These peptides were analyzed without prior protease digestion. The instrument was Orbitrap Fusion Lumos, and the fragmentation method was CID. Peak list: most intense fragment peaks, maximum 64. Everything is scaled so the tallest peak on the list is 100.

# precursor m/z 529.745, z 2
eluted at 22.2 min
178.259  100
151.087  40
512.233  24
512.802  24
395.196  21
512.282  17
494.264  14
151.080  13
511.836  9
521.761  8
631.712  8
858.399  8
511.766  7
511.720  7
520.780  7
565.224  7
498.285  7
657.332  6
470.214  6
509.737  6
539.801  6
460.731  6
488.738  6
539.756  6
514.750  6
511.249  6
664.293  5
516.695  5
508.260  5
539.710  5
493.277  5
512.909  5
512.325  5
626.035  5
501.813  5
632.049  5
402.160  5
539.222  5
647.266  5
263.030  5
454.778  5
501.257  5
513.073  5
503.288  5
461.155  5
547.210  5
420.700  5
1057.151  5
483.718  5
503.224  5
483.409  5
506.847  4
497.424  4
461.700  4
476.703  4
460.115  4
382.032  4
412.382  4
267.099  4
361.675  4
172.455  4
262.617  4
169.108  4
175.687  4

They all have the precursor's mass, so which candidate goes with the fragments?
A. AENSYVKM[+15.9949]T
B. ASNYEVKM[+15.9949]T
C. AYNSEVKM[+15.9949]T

Answer A: AENSYVKM[+15.9949]T. Count of matched b and y ions: 9 for A, 6 for B and 6 for C.

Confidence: 99%
Matched peaks: y3 (395.196); y4 (494.264); y7 (858.399); b5 (565.224); y5 (657.332); b8 2+ (470.214); b6 (664.293); b4 (402.160); b6-NH3 (647.266); b5-H2O (547.210); y7-H2O 2+ (420.700); b8-NH3 2+ (461.700); y2 (267.099)